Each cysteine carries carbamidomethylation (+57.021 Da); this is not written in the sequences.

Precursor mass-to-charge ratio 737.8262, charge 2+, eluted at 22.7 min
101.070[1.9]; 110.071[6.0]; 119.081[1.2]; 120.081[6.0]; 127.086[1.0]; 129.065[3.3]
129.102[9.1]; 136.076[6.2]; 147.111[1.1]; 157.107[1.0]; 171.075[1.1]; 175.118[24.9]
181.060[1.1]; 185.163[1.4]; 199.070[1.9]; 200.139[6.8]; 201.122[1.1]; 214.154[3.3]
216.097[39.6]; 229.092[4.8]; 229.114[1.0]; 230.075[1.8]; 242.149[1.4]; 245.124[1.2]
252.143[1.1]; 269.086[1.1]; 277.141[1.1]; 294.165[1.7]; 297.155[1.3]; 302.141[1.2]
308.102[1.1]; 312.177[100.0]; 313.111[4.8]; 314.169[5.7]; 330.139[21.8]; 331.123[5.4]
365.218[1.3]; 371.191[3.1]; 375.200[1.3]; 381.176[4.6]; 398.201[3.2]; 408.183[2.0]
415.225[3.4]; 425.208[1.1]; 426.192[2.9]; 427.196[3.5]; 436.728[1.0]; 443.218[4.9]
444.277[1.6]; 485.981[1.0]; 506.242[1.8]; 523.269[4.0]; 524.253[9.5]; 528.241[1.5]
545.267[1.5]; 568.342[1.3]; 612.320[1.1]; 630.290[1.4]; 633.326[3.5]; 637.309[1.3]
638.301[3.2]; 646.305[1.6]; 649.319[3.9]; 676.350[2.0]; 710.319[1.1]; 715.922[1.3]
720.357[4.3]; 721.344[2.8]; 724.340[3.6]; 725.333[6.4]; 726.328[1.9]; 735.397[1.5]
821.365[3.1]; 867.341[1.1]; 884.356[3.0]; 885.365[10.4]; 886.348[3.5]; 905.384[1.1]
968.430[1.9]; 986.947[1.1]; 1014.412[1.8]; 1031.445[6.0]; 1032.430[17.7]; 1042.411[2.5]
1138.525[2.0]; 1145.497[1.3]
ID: TNNIFCSNPN(deam)HR (99%)
Chemical formula: C60H91N21O21S; Precursor mass error: -2.8 ppm; Bond coverage: 10 of 11; From protein: Protein PML (PML, P29590); Organism: Homo sapiens; Residues the ladder does not order: T1-N2
Peak annotations:
110.07,H immonium
120.08,F immonium
157.11,y1-H2O
175.12,y1
199.07,b2-NH3
216.10,b2
229.09,int(NN)
294.17,y2-H2O
302.14,a3
312.18,y2
313.11,b3-NH3
330.14,b3
375.20,int(NIF)
415.23,a4
425.21,b4-H2O
426.19,b4-NH3
427.20,y3
443.22,b4
506.24,y4-H2O
524.25,y4
630.29,y10²⁺
638.30,y5
725.33,y6
867.34,y7-H2O
885.37,y7
1014.41,y8-H2O
1031.45,b9-NH3
1032.43,y8
1145.50,y9

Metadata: Derived from Homo sapiens. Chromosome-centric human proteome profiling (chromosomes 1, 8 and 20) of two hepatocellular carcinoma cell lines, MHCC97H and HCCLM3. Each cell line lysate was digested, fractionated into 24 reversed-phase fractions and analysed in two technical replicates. Recorded for this sample: run type: fraction series; strain: MHCC97H; material: cells; health: hepatocellular carcinoma; method: Q Exactive, data-dependent LC-MS/MS. Method used for fragmentation: HCD.